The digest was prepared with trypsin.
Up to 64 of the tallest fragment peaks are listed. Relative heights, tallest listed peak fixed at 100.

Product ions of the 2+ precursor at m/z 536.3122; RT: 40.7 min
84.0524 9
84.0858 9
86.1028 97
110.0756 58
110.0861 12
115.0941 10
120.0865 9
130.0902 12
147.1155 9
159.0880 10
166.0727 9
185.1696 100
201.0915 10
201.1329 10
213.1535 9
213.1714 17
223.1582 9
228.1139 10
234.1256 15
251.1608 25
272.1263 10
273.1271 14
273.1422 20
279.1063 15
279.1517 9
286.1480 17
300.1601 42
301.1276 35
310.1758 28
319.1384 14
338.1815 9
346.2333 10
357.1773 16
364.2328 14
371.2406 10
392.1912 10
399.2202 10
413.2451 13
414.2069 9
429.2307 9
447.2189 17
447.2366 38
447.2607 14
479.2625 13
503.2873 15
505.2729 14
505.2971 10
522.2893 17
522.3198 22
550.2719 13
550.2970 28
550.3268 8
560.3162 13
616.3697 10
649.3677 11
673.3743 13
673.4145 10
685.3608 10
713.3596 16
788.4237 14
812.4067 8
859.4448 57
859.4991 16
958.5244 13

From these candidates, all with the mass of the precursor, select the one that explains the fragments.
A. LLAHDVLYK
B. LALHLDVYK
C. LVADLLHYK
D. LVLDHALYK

Chosen: C (LVADLLHYK). Matched b and y ions: 6 for A, 3 for B, 10 for C and 6 for D.

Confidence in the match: 99%
Explained peaks:
147.12 y(1)
310.18 y(2)
447.24 y(3)
560.32 y(4)
673.41 y(5)
788.42 y(6)
859.44 y(7)
958.52 y(8)
213.15 b(2)
399.22 b(4)
130.09 y(1)-NH3
185.17 a(2)
364.23 internal LLH
414.21 internal LHY
479.26 internal DLLH